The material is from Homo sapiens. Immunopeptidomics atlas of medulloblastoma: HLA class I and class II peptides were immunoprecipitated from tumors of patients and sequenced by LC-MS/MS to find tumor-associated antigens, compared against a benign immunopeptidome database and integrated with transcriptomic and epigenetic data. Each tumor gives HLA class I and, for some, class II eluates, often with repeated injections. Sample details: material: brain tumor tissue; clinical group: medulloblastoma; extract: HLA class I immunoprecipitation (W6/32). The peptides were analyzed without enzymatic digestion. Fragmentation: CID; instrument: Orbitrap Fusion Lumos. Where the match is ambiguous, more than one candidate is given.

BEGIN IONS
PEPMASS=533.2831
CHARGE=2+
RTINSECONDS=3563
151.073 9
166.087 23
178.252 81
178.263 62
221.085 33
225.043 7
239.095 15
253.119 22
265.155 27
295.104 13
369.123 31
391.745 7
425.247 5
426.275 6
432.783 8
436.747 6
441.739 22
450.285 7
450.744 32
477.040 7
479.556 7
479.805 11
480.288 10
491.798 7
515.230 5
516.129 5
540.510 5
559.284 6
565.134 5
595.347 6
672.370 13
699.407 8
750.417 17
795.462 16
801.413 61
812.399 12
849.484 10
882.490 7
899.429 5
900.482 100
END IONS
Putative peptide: DTVSRLEVF
Posterior probability: 0.99
Elemental formula: C47H76N12O16; Precursor mass error: +1.3 ppm; Cleavages seen: 6 of 8; Protein match: Replication factor C subunit 2 (RFC2, P35250); Location: 55-63; Protein's organism: Homo sapiens; Order not shown by the fragments: D1-T2, S4-R5
Ion assignments:
  166.09 y1 +F
  265.16 y2 +V
  750.42 y6
  849.48 y7 +V
  425.25 y7++
  559.28 b5
  672.37 b6 +L
  801.41 b7 +E
  900.48 b8 +V
  450.74 b8++
  441.74 b8-H2O++